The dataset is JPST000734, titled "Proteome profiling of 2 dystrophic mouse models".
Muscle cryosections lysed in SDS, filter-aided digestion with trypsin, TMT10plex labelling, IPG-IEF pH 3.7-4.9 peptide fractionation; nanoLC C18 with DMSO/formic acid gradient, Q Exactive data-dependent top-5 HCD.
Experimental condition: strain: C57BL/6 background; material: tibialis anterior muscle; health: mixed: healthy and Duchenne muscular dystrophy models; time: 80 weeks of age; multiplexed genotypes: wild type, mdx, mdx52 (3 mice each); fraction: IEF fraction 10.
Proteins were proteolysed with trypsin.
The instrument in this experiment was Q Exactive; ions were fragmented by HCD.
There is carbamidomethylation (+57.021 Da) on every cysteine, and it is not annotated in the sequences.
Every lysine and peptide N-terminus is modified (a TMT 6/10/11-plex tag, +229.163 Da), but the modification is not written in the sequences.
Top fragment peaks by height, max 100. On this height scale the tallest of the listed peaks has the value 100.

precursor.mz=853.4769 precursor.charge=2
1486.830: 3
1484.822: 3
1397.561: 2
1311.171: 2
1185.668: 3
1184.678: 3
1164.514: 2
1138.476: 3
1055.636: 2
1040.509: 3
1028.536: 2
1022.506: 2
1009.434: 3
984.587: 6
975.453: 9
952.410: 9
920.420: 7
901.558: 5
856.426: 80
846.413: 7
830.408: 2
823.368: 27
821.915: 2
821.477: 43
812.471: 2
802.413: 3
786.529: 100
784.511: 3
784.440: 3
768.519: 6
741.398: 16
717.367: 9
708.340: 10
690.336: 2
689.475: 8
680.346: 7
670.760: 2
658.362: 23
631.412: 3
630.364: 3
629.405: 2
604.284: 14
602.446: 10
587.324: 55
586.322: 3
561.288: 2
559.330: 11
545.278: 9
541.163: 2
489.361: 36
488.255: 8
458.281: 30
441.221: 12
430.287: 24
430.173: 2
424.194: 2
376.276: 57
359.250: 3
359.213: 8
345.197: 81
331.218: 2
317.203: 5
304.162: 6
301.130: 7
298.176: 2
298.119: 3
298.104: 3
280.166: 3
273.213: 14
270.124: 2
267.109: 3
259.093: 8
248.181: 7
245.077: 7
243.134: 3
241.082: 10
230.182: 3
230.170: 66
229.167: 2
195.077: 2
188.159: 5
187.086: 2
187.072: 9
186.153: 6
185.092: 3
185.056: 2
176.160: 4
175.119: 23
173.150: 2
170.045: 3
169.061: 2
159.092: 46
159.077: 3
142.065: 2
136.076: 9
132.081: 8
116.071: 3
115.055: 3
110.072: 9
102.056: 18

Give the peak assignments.
102.06,immonium E
185.09,internal-PS
230.17,cleaved tag
243.13,internal-IE
280.17,internal-PSI-H2O
298.18,internal-PSI
317.20,a1
345.20,b1
359.25,y1-NH3
376.28,y1
430.29,a2
458.28,b2
489.36,y2
559.33,a3
587.32,b3
602.45,y3
630.36,a4
658.36,b4
689.48,y4
741.40,b5-CH4SO
768.52,y5-H2O
786.53,y5
821.48,precursor-CH4SO++
856.43,b6-CH4SO
901.56,y6
920.42,b6
984.59,y7-CH4SO
1040.51,b8-CH4SO
1055.64,y8-CH4SO
1184.68,y9-CH4SO

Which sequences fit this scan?
DIEAM[+15.9949]DPSILK (confidence 0.99)
Probable second peptide in the scan: EEGYDEGEEEWEEIYHER, 3+, precursor 853.04. Ions: y1 175.12, y2 304.16, y3 441.22, b2 488.26, b3 545.28, y4 604.28, b4 708.34, y5 717.37, b5 823.37, y6 846.41, b6 952.41, y7 975.45, b7 1009.43, b8 1138.48